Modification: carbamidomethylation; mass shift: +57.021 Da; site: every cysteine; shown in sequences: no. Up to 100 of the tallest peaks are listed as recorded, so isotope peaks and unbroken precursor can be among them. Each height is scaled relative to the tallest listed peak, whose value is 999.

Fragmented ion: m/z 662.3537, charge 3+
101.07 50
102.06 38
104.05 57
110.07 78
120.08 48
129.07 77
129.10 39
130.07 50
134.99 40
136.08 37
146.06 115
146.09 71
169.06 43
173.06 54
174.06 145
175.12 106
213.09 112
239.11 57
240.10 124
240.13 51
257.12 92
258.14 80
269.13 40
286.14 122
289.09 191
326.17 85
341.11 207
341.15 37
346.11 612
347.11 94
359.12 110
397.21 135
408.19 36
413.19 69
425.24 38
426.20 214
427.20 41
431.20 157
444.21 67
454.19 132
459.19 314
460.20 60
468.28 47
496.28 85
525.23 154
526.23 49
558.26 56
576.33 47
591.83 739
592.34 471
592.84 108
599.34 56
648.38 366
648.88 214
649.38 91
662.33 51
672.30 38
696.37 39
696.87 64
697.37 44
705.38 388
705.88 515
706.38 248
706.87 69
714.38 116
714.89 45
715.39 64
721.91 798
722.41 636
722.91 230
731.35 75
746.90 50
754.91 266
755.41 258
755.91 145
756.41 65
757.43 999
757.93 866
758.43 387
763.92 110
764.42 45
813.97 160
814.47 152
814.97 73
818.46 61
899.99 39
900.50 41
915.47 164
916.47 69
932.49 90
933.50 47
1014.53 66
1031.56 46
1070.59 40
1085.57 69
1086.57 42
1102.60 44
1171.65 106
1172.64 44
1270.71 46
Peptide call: EGGDIAFIPSPQRLESIR (high)
Modifications: none
Formula: C87H141N25O28
Calculated mass: 1984.0378 Da
Mass error: +0.7 ppm
Share of listed intensity explained: 50%
Cleavages seen: 7 of 17
From protein: Voltage-dependent L-type calcium channel subunit beta-3 (CACNB3, P54284)
Organism: Homo sapiens
Neutral mass: 1984.039 Da
Annotated peaks: 101.07 (imm. Q), 102.06 (a1+), 120.08 (imm. F), 169.06 (b2-H2O+), 175.12 (y1+), 286.14 (int GDI), 341.11 (b4-H2O+), 359.12 (b4+), 454.19 (b5-H2O+), 525.23 (b6-H2O+), 526.23 (b6-H2O+ iso1), 591.83 (y10++), 592.34 (y10++ iso1), 592.84 (y10++ iso2), 648.38 (y11++), 648.88 (y11++ iso1), 649.38 (y11++ iso2), 672.30 (b7-H2O+), 721.91 (y12++), 722.41 (y12++ iso1), 722.91 (y12++ iso2), 757.43 (y13++), 757.93 (y13++ iso1), 758.43 (y13++ iso2), 813.97 (y14++), 814.47 (y14++ iso1), 814.97 (y14++ iso2), 899.99 (y16++), 900.50 (y16++ iso1)

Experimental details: The specimen is from Homo sapiens. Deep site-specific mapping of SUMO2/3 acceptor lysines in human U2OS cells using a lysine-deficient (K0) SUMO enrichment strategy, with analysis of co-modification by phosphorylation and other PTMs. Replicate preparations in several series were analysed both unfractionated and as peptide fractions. Experimental condition: strain: U2OS; material: cells; method: Q Exactive HF; fraction: F4. Proteins were proteolysed with trypsin. The data were collected using HCD fragmentation.